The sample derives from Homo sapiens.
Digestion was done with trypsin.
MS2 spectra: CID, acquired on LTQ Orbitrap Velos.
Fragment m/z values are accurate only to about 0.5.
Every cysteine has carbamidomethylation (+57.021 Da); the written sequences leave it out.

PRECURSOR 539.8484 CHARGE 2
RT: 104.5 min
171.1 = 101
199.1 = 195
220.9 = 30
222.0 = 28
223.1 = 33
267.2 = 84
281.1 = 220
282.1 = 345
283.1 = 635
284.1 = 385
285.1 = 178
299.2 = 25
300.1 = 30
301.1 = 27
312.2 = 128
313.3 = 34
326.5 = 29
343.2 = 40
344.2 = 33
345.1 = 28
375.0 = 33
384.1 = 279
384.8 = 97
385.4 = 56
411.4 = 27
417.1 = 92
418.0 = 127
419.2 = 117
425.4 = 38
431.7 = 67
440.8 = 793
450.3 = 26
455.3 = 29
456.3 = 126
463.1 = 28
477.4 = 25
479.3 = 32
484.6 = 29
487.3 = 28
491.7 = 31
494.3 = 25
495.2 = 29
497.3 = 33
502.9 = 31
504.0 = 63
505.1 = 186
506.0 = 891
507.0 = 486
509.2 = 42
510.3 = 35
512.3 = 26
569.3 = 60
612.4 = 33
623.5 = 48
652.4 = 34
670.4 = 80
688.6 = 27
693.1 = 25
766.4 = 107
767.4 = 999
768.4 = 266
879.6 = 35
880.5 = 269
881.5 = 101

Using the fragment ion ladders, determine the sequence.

The precursor sits at m/z 539.8484 with charge 2+, so the neutral mass is 1077.682 Da.

With water plus a proton (19.018) as the starting point, the y ladder from the C-terminus reads:
y? 456.3: +437.3 = a stretch of undetermined residues
y? 569.3: +113.0 = L/I
y? 670.4: +101.1 = T
y? 767.4: +97.0 = P
y? 880.5: +113.1 = L/I
Step from the last y ion to MH+: 198.2 = a gap that fits P + T, or V + V (order open)

b series read N-terminus first; origin at a proton (1.007):
b2 199.1: +198.1 = a gap that fits P + T, or V + V (order open)
b3 312.2: +113.1 = L/I
b? 623.5: +311.3 = a stretch of undetermined residues
The last b ion falls 437.2 short of MH+ minus water, which corresponds to a stretch of undetermined residues

Partial sequence: [198.1 Da]LPTL[437.3 Da]. L is written for L/I.

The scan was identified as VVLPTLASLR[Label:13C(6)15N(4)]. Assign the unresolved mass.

- VV: calculated 198.137, observed 198.1
- ASLR[Label:13C(6)15N(4)]: calculated 437.263, observed 437.3
Peptide mass: 1077.679 Da (calculated).

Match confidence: high
Peak identities: y4 456.3; y5 569.3; y6 670.4; y7 767.4; y7^2+ 384.1; y8 880.5; y8^2+ 440.8; b2 199.1; b3 312.2; b6 623.5; y2-17 281.1; y6-18 652.4; a2 171.1; y7 iso1 768.4; y8 iso1 881.5